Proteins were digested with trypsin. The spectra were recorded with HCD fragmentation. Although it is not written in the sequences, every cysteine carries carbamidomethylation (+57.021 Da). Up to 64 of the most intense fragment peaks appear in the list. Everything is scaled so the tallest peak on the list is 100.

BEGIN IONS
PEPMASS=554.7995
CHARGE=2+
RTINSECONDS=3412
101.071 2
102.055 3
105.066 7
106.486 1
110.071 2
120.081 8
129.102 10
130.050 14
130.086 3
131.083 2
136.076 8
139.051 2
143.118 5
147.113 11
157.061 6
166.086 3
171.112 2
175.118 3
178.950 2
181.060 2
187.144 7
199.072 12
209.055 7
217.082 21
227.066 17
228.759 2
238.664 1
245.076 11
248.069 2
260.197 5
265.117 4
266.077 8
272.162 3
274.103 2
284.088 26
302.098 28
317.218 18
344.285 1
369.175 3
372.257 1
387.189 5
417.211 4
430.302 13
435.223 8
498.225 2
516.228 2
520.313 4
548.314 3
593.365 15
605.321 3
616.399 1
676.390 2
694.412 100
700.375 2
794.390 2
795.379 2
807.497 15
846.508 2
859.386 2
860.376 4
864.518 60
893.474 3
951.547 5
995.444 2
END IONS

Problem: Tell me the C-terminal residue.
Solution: K, that is, lysine.

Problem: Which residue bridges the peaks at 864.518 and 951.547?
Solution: The peaks are 87.029 apart, matching serine (S) with residue mass 87.032.

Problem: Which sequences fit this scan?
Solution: (+42.01)-DSGITYLGIK
Assignment confidence: 0.99

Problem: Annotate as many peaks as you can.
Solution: 147.113 is y1; 260.197 is y2; 317.218 is y3; 430.302 is y4; 593.365 is y5; 694.412 is y6; 807.497 is y7; 864.518 is y8; 951.547 is y9; 245.076 is b2; 302.098 is b3; 516.228 is b5; 129.102 is y1-H2O; 130.086 is y1-NH3; 846.508 is y8-H2O; 227.066 is b2-H2O; 284.088 is b3-H2O; 130.050 is a1; 217.082 is a2; 274.103 is a3; 143.118 is internal GI-CO; 171.112 is internal GI; 265.117 is internal TY; 272.162 is internal GIT; 435.223 is internal GITY; 136.076 is Y immonium

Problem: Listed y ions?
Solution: y1, y2, y3, y4, y5, y6, y7, y8 and y9.